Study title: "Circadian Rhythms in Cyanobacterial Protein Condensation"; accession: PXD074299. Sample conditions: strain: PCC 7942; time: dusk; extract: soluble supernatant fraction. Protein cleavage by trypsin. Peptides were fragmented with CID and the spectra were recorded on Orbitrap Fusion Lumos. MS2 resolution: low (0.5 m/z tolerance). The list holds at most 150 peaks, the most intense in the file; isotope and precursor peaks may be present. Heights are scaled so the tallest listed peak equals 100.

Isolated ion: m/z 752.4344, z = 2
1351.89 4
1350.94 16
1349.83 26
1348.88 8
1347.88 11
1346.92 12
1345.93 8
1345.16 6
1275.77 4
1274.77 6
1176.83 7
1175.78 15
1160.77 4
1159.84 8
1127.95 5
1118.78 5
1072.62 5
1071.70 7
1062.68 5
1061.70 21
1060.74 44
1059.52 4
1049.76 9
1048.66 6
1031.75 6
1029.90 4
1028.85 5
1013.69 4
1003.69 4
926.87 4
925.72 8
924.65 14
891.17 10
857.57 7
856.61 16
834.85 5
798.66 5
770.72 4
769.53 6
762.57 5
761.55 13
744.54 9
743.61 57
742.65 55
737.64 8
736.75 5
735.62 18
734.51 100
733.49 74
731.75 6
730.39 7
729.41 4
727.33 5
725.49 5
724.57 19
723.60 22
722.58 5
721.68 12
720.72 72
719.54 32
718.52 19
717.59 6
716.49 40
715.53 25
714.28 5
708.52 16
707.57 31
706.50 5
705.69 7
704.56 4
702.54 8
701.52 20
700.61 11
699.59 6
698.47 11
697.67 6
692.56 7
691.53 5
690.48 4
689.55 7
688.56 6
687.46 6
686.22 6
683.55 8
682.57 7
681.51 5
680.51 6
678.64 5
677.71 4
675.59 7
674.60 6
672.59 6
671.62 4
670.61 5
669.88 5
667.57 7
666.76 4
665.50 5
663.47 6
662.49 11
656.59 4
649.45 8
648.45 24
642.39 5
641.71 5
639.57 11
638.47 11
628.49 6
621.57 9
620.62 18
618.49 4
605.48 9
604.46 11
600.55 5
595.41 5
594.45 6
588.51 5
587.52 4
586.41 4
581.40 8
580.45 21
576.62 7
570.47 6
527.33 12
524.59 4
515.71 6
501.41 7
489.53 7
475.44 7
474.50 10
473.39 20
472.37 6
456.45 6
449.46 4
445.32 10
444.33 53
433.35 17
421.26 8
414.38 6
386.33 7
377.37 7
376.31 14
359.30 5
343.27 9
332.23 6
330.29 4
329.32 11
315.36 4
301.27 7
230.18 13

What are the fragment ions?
[(444.33, "b2"), (1060.74, "y7"), (648.45, "b4"), (1061.70, "y7 iso1"), (580.45, "y3"), (473.39, "a3"), (433.35, "y2"), (856.61, "y5"), (1175.78, "y8"), (376.31, "y1"), (924.65, "b6"), (761.55, "b5"), (329.32, "b1"), (445.32, "b2 iso1"), (649.45, "b4 iso1"), (581.40, "y3 iso1"), (925.72, "b6 iso1"), (1176.83, "y8 iso1"), (501.41, "b3"), (301.27, "a1"), (857.57, "y5 iso1"), (1071.70, "b7"), (1072.62, "b7 iso1"), (762.57, "b5 iso1"), (359.30, "y1-NH3"), (1003.69, "y6")]

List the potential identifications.
[+229.1629]-VDGFLYFGK[+229.1629]
Match confidence: high

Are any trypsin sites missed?
Zero missed sites.

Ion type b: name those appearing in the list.
b1, b2, b3, b4, b5, b6 and b7.

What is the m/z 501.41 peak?
m/z 501.41 represents b3, namely the first 3 residues (VDG), charge 1+.

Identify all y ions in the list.
y1, y2, y3, y5, y6, y7 and y8.